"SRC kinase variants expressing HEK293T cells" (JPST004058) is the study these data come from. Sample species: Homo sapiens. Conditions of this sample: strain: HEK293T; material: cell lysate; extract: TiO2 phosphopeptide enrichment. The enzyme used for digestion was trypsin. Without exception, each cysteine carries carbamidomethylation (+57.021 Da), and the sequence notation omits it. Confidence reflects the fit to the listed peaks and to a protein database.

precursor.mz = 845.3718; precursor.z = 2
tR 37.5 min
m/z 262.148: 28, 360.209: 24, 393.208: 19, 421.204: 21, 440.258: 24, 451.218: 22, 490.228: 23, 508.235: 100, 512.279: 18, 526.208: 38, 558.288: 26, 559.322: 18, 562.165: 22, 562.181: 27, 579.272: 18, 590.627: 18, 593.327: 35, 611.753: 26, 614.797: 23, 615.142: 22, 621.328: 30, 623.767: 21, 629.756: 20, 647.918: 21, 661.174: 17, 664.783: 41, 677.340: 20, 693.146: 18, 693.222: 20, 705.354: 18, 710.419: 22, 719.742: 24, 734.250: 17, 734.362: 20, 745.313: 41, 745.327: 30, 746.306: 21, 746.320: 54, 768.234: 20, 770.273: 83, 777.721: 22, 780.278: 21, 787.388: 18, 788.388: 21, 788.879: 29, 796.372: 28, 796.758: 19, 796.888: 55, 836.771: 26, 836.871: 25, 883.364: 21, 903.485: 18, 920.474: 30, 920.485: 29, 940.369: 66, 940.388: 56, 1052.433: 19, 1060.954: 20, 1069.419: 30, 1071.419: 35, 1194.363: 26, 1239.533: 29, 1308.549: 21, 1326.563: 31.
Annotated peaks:
  262.148 y2
  451.218 b4
  490.228 b5-H2O
  508.235 b5
  526.208 y4
  593.327 a6
  611.753 y11-NH3++
  614.797 y12-H3PO4++
  621.328 b6
  745.313 y13++
  770.273 y6
  796.372 prec-H3PO4++
  836.871 prec-NH3++
  883.364 y7
  920.474 b9
  940.369 y8
  1069.419 y9
  1239.533 y11
  1308.549 y12-H2O
  1326.563 y12
Rank 1: SLYSGIEGLDES[Phospho]PSR
Confidence: 0.60
Next best: SLYSGIEGLDESPS[Phospho]R (prob. 0.40)
These differ only in where the modification sits.
From protein: Partitioning defective 3 homolog (PARD3, Q8TEW0)
Species: Homo sapiens